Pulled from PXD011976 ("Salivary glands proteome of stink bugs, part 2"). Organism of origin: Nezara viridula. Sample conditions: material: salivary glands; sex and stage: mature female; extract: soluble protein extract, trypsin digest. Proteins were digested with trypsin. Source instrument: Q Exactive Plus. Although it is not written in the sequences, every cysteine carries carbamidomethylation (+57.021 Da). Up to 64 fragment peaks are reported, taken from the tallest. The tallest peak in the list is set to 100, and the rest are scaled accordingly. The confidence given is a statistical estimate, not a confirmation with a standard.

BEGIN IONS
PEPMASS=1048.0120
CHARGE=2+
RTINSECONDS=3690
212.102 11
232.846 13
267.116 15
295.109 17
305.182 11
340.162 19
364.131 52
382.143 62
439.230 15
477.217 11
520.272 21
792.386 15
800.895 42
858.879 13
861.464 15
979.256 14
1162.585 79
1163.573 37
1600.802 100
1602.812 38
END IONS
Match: YMSLPNQVWDDIISQASK (90%)
Formula: C93H143N23O30S
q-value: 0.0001
Protein: Exportin-1 (NEZAVI_LOCUS11886, A0A9P0HKQ3)
Protein positions: 650-667
Taxon: Nezara viridula
Measured neutral mass: 2094.009 Da
Annotated peaks:
  305.182 y3 +ASK
  520.272 y5 +SQ
  861.464 y8 +DII
  1162.585 y10 +WD
  1600.802 y14
  800.895 y14 2+
  295.109 b2 +YM
  382.143 b3 +S
  792.386 y14-NH3 2+
  364.131 b3-H2O
  477.217 b4-H2O
  267.116 a2
  212.102 PN internal
  340.162 PNQ internal
  439.230 PNQV internal